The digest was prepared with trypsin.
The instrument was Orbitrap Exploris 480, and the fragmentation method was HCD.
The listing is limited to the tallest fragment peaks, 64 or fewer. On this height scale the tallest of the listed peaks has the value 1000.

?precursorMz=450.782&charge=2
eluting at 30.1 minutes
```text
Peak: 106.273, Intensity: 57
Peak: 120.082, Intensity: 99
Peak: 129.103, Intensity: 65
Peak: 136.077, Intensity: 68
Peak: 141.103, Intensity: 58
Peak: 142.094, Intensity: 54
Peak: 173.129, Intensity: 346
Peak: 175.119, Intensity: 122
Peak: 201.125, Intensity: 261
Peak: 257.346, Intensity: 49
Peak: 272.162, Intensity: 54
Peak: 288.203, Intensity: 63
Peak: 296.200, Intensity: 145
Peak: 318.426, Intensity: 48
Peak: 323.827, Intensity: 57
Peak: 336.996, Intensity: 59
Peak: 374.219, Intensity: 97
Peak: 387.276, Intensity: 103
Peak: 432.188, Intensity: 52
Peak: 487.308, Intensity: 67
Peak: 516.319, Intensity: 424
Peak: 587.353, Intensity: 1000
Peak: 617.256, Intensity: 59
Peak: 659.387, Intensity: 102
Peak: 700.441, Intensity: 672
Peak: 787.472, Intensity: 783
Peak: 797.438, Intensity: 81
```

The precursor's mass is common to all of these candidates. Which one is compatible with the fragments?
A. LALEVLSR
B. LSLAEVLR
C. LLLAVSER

Chosen: B (LSLAEVLR). Totals of matched b and y ions: 2 for A, 8 for B and 2 for C.

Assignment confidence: very strong
Peak identities: 587.353 [y5], 787.472 [y7], 700.441 [y6], 516.319 [y4], 173.129 [a2], 201.125 [b2], 296.200 [b3-H2O], 175.119 [y1], 387.276 [y3], 288.203 [y2], 272.162 [internal SLA]